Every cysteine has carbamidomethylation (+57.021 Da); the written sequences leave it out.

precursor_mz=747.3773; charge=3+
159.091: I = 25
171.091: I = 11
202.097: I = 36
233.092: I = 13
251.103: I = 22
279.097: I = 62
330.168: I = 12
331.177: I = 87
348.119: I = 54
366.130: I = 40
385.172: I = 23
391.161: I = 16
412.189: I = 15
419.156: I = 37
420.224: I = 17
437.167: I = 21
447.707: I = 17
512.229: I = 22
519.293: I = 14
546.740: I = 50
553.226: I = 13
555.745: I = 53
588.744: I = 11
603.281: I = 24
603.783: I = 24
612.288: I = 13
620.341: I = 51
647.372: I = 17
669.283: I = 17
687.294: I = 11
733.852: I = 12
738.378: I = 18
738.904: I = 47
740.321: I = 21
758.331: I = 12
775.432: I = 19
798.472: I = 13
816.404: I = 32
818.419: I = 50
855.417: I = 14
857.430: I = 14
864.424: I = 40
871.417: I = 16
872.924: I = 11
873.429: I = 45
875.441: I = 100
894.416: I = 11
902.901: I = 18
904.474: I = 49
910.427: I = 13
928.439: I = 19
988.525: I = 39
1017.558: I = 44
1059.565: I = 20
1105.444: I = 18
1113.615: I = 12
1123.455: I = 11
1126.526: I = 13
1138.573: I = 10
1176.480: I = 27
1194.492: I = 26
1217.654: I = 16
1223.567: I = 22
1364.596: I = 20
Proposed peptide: LRDHDDAAESLIEQTTALNK
Match confidence: 90%
Other contenders: -
Formula: C93H154N28O36
Calculated mass: 2239.1081 Da
Precursor mass error: +0.9 ppm
Explained intensity: 24%
Bond coverage: 8 of 19
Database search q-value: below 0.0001
From protein: FGFR1 oncogene partner 2 (FGFR1OP2, Q9NVK5)
Precursor neutral mass: 2239.110 Da
Explained peaks: 330.168 [ESL internal], 412.189 [b7²⁺], 447.707 [b8²⁺], 512.229 [b9²⁺], 546.740 [b10-H2O²⁺], 555.745 [b10²⁺], 603.281 [b11-H2O²⁺], 603.783 [b11-H2O²⁺ iso1], 612.288 [b11²⁺], 647.372 [y6], 775.432 [y7], 904.474 [y8], 1017.558 [y9], 1113.615 [y10-NH3], 1223.567 [b11]

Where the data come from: Sampled organism(s): Homo sapiens. Sample details: strain: JVM2; material: nuclear protein extract; genotype: BioID2 only (control); treatment: doxycycline 0.1 ug/mL and biotin 50 uM; time: 24 h; extract: streptavidin pull-down of biotinylated proteins. Digestion: trypsin. Mass spectrometer Orbitrap Fusion Lumos, fragmentation HCD.